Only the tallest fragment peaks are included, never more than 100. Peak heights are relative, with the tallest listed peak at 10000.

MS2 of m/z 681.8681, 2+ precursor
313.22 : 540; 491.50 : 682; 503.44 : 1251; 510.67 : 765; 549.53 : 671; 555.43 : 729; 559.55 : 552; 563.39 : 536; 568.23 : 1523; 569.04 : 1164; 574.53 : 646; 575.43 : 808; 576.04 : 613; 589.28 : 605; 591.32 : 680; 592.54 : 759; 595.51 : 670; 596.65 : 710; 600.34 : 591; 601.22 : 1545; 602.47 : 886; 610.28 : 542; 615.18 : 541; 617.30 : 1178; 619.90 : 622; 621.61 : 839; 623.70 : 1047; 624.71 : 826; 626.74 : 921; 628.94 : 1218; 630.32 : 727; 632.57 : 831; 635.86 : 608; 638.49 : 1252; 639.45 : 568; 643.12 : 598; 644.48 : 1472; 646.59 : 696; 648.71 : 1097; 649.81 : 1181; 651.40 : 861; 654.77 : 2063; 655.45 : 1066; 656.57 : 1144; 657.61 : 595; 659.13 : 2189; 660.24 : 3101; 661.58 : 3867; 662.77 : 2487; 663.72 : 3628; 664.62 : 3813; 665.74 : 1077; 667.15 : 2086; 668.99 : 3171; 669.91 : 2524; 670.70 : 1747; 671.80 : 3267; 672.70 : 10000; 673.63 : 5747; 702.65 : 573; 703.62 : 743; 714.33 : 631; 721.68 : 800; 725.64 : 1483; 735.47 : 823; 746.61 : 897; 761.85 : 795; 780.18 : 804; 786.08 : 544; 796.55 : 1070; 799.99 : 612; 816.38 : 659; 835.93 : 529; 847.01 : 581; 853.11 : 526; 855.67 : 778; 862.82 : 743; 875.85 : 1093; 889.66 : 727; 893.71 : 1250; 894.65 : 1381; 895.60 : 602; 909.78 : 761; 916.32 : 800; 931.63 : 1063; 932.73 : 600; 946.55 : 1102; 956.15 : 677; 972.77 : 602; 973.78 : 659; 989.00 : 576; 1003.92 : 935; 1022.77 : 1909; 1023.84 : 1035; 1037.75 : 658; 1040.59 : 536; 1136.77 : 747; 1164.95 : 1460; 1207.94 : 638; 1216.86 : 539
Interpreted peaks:
ion	m/z
y8	893.71
y9	1022.77
y11	1164.95
y12++	632.57
b9	931.63
b12	1216.86
y6 or b6	617.30
y7 or b7	746.61
precursor-H2O++	672.70
b9 13C	932.73
y9 13C	1023.84
Assignment: VVAAEFEGQSVVK (98%)
Chemical formula: C61H99N15O20; Theoretical neutral mass: 1361.7191 Da; Bonds covered: 6 of 12; Measured neutral mass: 1361.722 Da; Stretches of unproven order: F6-Q9, S10-V12

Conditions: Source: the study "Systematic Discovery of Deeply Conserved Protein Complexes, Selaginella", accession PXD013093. The specimen is from Selaginella moellendorffii. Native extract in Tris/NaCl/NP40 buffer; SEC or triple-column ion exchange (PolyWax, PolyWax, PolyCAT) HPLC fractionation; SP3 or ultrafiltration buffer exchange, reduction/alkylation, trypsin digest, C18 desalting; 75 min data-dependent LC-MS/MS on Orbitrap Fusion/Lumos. Sample conditions: run type: fraction series; material: green tissue; extract: native protein extract, size exclusion chromatography; fraction: SEC fraction 12. The proteins were cleaved with trypsin. Instrument | Orbitrap Fusion Lumos. Expect fragment mass errors of up to 0.5 m/z.